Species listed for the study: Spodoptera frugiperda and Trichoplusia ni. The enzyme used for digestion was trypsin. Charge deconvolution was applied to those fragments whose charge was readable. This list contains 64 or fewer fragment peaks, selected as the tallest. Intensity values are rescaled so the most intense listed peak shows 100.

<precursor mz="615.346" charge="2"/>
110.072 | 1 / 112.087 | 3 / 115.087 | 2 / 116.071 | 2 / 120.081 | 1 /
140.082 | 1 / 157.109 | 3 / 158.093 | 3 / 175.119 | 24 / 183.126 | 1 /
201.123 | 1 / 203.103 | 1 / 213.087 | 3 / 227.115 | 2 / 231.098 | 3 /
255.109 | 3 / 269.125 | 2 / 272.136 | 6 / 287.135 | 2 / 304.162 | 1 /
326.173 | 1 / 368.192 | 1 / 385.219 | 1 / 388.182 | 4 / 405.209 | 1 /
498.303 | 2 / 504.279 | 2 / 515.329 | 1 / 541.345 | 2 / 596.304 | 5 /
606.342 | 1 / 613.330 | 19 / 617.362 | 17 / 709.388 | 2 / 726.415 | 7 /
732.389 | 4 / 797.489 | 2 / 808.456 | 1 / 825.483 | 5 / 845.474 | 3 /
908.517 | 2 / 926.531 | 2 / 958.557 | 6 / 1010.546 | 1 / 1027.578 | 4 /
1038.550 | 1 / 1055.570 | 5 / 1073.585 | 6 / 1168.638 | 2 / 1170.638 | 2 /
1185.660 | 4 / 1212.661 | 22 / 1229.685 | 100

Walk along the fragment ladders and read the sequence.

The precursor is at m/z 615.346, its charge is 2+, and its neutral mass is 1228.677 Da.

Start at 19.018 (water plus a proton) and follow the y series from the C-terminus:
y1 175.119: +156.101 = R
y2 304.162: +129.043 = E
y3 405.209: +101.047 = T
y4 504.279: +99.070 = V
y5 617.362: +113.083 = L/I
y6 732.389: +115.027 = D
y7 845.474: +113.085 = L/I
y8 958.557: +113.083 = L/I
y9 1073.585: +115.028 = D
Taking the last y ion from MH+ leaves 156.10 = R

Beginning at a proton (1.007), read the b ions from the N-terminus:
b2 272.136: +271.129 = a gap that could be D + R
b3 385.219: +113.083 = L/I
b4 498.303: +113.084 = L/I
b5 613.330: +115.027 = D
b6 726.415: +113.085 = L/I
b7 825.483: +99.068 = V
b8 926.531: +101.048 = T
b9 1055.570: +129.039 = E
From the last b ion to the whole peptide (MH+ - H2O): 156.10 = R

Peptide match RDLIDIVTER; calc. mass 1228.678 Da. These steps cannot tell L from I.

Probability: 99%
Labelled peaks: 112.087 imm. R-NH3; 157.109 y1-H2O; 158.093 y1-NH3; 175.119 y1; 201.123 internal-VT; 203.103 internal-TE-CO; 213.087 internal-TE-H2O; 231.098 internal-TE; 255.109 b2-NH3; 272.136 b2; 287.135 y2-NH3; 304.162 y2; 368.192 b3-NH3; 385.219 b3; 388.182 y3-NH3; 405.209 y3; 498.303 b4; 504.279 y4; 596.304 b5-NH3; 606.342 p-H2O^2+; 613.330 b5; 617.362 y5; 709.388 b6-NH3; 726.415 b6; 732.389 y6; 797.489 a7; 808.456 b7-NH3; 825.483 b7; 845.474 y7; 908.517 b8-H2O; 926.531 b8; 958.557 y8; 1027.578 a9; 1038.550 b9-NH3; 1055.570 b9; 1073.585 y9; 1229.685 p